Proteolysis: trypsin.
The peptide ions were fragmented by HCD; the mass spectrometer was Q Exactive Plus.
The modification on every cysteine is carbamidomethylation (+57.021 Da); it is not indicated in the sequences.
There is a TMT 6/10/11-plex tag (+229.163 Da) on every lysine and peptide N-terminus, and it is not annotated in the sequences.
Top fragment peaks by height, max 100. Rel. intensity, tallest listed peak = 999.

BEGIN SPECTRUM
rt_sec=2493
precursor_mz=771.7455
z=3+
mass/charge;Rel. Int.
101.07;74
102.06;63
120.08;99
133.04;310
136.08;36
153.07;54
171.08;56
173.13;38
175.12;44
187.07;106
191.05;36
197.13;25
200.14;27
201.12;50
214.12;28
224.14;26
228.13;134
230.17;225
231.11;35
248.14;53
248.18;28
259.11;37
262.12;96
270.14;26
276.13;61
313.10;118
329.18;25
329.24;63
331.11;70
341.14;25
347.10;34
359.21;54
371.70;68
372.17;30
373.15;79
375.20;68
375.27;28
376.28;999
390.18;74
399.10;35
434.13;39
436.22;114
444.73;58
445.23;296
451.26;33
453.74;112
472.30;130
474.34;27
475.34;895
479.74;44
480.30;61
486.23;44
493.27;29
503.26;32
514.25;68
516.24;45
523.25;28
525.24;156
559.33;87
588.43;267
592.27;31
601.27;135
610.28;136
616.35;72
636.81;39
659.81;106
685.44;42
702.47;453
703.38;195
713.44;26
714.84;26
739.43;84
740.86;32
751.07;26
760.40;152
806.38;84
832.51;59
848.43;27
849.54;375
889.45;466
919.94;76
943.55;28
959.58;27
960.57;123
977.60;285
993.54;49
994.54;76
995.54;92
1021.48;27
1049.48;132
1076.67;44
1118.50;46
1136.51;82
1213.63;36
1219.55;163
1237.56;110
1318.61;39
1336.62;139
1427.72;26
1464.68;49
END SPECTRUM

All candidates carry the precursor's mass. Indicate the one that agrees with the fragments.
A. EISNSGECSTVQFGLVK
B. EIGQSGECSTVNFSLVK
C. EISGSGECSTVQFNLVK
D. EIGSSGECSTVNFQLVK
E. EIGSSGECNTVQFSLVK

The answer is EISGSGECSTVQFNLVK, option C.

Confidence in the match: 99%
Identified fragments:
  376.28 y1
  475.34 y2
  588.43 y3
  702.47 y4
  849.54 y5
  977.60 y6
  1076.67 y7
  359.21 b1
  472.30 b2
  559.33 b3
  616.35 b4
  703.38 b5
  760.40 b6
  889.45 b7
  1049.48 b8
  1136.51 b9
  1237.56 b10
  1336.62 b11
  1464.68 b12
  685.44 y4-NH3
  832.51 y5-NH3
  960.57 y6-NH3
  1118.50 b9-H2O
  1219.55 b10-H2O
  1318.61 b11-H2O
  1021.48 a8
  173.13 internal IS-CO
  187.07 internal GE
  200.14 internal VQ-CO
  201.12 internal IS
  228.13 internal VQ
  248.14 internal QF-CO
  262.12 internal FN
  276.13 internal QF
  329.18 internal TVQ
  347.10 internal GEC
  375.20 internal VQF
  390.18 internal QFN
  434.13 internal SGEC
  503.26 internal QFNL
  101.07 immonium Q
  102.06 immonium E
  120.08 immonium F
  133.04 immonium C(cam)
  230.17 whole tag